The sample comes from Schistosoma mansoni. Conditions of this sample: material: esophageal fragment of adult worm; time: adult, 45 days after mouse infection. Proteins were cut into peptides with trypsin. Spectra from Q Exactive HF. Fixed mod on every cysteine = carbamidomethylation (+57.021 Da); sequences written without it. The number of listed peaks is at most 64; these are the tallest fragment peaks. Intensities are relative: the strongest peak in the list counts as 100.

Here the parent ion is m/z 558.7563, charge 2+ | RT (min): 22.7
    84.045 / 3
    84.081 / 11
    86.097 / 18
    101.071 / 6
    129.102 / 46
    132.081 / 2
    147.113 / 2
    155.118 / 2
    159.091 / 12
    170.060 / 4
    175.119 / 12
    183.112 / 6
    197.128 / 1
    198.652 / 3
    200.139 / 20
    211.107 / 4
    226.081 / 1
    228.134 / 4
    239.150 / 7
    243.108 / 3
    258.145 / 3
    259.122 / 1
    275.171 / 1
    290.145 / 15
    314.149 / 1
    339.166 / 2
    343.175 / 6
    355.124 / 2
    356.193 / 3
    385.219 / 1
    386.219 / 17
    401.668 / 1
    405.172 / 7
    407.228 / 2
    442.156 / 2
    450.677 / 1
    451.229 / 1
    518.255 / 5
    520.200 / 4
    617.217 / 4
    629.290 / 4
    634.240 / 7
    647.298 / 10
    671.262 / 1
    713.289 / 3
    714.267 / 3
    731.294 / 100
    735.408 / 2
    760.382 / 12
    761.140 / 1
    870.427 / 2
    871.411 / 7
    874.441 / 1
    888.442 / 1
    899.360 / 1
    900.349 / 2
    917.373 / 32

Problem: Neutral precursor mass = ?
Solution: 1115.498 Da, obtained as 2 × (m/z − 1.00728).

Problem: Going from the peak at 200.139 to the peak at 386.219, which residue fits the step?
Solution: The interval measures 186.080 and matches tryptophan (W), residue mass 186.079.

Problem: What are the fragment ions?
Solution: 175.119 y1, 290.145 y2, 405.172 y3, 520.200 y4, 634.240 y5, 731.294 y6, 917.373 y7, 200.139 b2, 386.219 b3, 617.217 y5-NH3, 713.289 y6-H2O, 714.267 y6-NH3, 899.360 y7-H2O, 900.349 y7-NH3, 450.677 y7-NH3²⁺, 183.112 b2-NH3, 442.156 internal PNDD, 84.081 K-NH3 immonium, 159.091 W immonium

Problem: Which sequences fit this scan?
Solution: AKWPNDDDR
Confidence: 0.99

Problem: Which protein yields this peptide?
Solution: Alpha-1,4 glucan phosphorylase (A0A3Q0KNL7), residues 410 to 418.

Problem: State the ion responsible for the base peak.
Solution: At m/z 731.294 the ion is y6, which denotes the last 6 residues (PNDDDR), charge 1+.

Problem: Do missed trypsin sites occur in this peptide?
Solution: The missed-cleavage count is 1, with no cut after K2.